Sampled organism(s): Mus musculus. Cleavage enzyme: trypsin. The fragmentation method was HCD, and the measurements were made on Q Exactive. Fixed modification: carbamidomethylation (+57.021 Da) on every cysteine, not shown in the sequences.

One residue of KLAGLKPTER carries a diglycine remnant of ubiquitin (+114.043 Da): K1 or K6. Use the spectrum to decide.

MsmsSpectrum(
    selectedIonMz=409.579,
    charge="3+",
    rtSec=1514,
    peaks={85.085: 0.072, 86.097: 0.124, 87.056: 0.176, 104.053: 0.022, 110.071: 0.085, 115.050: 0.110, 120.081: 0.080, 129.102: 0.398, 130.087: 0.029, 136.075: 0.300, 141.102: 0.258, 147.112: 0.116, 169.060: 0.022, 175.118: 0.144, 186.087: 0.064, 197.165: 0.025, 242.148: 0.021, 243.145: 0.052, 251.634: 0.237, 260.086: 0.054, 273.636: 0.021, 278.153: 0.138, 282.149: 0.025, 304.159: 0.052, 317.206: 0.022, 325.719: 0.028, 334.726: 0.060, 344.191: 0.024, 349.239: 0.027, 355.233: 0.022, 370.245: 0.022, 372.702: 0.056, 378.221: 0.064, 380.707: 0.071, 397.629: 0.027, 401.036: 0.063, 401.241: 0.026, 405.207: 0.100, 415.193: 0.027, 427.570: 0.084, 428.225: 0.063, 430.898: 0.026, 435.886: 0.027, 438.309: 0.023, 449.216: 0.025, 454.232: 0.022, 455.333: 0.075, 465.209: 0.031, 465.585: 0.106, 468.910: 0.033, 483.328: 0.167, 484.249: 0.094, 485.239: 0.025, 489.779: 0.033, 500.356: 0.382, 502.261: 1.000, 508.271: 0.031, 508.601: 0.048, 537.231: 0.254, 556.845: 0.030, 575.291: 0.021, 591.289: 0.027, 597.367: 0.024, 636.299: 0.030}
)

With the modification on K6 there is a fit to b4 at 370.245, y5²⁺ at 372.702 and b5 at 483.328; with it on K1 there is not. It is on K6, making the peptide KLAGLK(+114.04)PTER.

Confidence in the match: 99%
Peak identities: 175.118 = y1, 304.159 = y2, 405.207 = y3, 502.261 = y4, 251.634 = y4²⁺, 372.702 = y5²⁺, 370.245 = b4, 483.328 = b5, 484.249 = y4-H2O, 485.239 = y4-NH3, 455.333 = a5, 242.148 = LAG internal, 355.233 = LAGL internal, 86.097 = imm. L/I